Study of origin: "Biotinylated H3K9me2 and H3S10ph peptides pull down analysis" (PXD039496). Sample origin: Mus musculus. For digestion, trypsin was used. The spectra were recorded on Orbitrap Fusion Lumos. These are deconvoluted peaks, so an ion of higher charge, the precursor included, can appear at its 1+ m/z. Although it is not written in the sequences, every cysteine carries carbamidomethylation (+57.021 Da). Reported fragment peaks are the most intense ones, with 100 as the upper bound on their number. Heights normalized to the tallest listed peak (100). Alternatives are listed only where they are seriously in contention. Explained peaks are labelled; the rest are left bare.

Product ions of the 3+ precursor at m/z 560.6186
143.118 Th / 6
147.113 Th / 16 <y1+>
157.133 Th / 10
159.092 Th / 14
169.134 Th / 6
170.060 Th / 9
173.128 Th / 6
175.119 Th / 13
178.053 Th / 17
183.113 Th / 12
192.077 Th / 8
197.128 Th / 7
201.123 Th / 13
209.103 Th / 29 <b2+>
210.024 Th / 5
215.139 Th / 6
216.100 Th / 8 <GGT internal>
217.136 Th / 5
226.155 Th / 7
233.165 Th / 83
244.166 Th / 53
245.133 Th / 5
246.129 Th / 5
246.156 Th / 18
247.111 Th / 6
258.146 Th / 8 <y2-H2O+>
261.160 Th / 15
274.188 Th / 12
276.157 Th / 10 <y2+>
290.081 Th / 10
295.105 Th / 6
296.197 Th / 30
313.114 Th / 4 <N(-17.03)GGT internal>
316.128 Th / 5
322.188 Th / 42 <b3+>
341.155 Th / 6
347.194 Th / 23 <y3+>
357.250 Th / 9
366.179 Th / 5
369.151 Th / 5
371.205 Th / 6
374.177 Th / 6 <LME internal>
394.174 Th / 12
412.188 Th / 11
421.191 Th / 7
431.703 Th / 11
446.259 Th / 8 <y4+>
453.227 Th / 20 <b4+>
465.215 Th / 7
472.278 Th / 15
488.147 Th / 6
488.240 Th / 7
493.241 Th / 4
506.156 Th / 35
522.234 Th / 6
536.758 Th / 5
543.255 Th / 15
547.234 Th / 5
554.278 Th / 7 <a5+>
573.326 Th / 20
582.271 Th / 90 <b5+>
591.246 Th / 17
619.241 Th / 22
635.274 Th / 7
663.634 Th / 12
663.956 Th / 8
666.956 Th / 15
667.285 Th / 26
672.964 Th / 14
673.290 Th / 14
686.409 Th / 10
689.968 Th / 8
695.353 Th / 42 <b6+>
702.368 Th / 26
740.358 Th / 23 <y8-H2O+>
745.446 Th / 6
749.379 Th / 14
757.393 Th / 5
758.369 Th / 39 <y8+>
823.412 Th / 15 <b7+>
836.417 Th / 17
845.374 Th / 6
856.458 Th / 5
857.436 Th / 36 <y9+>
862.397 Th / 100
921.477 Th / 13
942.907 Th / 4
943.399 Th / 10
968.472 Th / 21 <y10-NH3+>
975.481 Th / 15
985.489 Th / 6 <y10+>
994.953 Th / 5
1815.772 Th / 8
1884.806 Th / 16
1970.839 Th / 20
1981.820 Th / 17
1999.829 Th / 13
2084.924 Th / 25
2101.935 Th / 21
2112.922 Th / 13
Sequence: AHLMEIQVN(-17.03)GGTVAEK
How sure: medium
Precursor neutral mass: 1678.834 Da